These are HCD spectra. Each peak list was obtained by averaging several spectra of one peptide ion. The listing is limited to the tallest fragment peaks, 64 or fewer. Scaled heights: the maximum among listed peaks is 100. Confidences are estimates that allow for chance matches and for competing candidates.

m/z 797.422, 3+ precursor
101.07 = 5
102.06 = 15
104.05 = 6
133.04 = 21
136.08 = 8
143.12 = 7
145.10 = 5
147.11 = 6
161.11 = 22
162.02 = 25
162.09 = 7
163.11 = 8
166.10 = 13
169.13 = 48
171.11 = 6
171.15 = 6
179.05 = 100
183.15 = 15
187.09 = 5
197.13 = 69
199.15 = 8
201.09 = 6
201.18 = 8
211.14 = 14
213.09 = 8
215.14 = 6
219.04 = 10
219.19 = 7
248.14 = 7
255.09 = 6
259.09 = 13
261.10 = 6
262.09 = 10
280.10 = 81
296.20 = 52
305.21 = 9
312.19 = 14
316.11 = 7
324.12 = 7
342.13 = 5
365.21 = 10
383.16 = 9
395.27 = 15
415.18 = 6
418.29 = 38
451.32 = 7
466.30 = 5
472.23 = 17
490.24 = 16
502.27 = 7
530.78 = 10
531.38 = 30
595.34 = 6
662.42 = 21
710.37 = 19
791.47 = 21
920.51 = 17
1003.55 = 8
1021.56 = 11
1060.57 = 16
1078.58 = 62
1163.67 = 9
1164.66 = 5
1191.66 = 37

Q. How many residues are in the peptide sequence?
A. 19 residues.

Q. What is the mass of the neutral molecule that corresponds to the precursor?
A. Subtract 1.00728 from the m/z and multiply the result by 3: 2389.244 Da.

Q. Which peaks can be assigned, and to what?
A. y1 +C(cam) at 179.05, y2 +T at 280.10, y4 +PL at 490.24, b1 +(itraq8)-L at 418.29, b2 +L at 531.38, b3 +M at 662.42, b4 +E at 791.47, b5 +E at 920.51, b6 +T at 1021.56, b7 +G at 1078.58, b8 +I at 1191.66, y2-H2O at 262.09, y4-H2O at 472.23, b6-H2O at 1003.55, b7-H2O at 1060.57, a8 at 1163.67, internal-GI-CO at 143.12, internal-PV-CO at 169.13, internal-GI at 171.11, internal-VV-CO at 171.15, internal-IP-CO at 183.15, internal-PV at 197.13, internal-VV at 199.15, internal-AE at 201.09, internal-IP at 211.14, internal-DP at 213.09, internal-LT at 215.14, internal-EE at 259.09, internal-PVV at 296.20, internal-PLT at 312.19, internal-AED at 316.11, internal-EDP-H2O at 324.12, internal-EDP at 342.13, internal-PVVV at 395.27, internal-VAED at 415.18, internal-PVVVA at 466.30, internal-PVVVAE at 595.34, imm E at 102.06, imm M at 104.05, imm C(cam) at 133.04, tag ion at 305.21, a8 isotope at 1164.66

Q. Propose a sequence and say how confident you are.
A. (itraq8)-LLMEETGIPVVVAEDPLTC(cam)
Assignment confidence: firm, 99%

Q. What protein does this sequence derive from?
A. Cell shape-determining protein MreB (mreB, P0A9X4), residues 306 to 324.

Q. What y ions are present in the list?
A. y1, y2 and y4.

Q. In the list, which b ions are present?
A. b1, b2, b3, b4, b5, b6, b7 and b8.